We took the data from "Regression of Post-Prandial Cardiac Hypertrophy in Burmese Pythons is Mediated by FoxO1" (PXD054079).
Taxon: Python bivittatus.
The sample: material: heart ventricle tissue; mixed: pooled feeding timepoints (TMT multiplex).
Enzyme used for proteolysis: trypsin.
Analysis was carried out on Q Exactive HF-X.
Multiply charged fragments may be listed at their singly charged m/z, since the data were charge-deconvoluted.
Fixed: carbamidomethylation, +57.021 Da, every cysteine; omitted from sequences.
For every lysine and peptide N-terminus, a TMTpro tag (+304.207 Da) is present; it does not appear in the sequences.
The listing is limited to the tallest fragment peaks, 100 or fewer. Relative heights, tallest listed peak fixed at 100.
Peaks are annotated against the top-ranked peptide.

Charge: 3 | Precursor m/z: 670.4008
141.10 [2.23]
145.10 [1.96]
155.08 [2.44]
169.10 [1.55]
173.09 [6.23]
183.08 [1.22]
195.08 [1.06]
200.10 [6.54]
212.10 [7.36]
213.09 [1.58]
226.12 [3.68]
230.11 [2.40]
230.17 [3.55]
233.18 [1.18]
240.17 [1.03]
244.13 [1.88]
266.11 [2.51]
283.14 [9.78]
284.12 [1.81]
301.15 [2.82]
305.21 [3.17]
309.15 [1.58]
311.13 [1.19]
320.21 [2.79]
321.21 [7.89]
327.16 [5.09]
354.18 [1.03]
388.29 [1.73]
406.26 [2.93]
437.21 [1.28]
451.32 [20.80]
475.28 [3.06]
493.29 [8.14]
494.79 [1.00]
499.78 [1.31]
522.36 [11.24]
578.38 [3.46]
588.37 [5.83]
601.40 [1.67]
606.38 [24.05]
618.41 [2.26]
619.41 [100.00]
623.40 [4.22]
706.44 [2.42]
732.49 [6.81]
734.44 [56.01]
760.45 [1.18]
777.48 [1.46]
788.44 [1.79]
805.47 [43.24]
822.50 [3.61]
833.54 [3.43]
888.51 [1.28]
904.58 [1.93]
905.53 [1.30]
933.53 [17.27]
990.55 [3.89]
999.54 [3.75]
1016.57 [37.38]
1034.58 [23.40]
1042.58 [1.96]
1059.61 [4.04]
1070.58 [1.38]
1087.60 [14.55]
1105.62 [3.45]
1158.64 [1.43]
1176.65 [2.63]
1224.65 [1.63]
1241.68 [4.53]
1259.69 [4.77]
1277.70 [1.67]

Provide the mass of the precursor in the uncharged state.
2008.181 Da. Working: subtract the proton mass 1.00728 from the m/z, then multiply by 3.

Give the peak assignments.
141.10 [int. PA-CO], 145.10 [int. TA-CO], 155.08 [int. TA-H2O], 169.10 [int. PA], 173.09 [int. TA], 200.10 [int. QA], 212.10 [int. QT-H2O], 226.12 [int. TAA-H2O], 230.11 [int. QT], 244.13 [int. TAA], 283.14 [int. AQT-H2O], 301.15 [int. AQT], 305.21 [tag ion], 406.26 [b1], 451.32 [y1], 475.28 [b2-H2O], 493.29 [b2], 522.36 [y2], 578.38 [a3], 588.37 [b3-H2O], 601.40 [y3-H2O], 606.38 [b3], 619.41 [y3], 706.44 [a4], 732.49 [y4], 734.44 [b4], 777.48 [a5], 788.44 [b5-NH3], 805.47 [b5], 833.54 [y5], 904.58 [y6], 933.53 [b6], 1016.57 [b7-H2O], 1034.58 [b7], 1087.60 [b8-H2O], 1105.62 [b8], 1158.64 [b9-H2O], 1176.65 [b9], 1259.69 [b10-H2O], 1277.70 [b10]

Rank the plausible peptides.
TSLQAQTAATLPAK [0.99]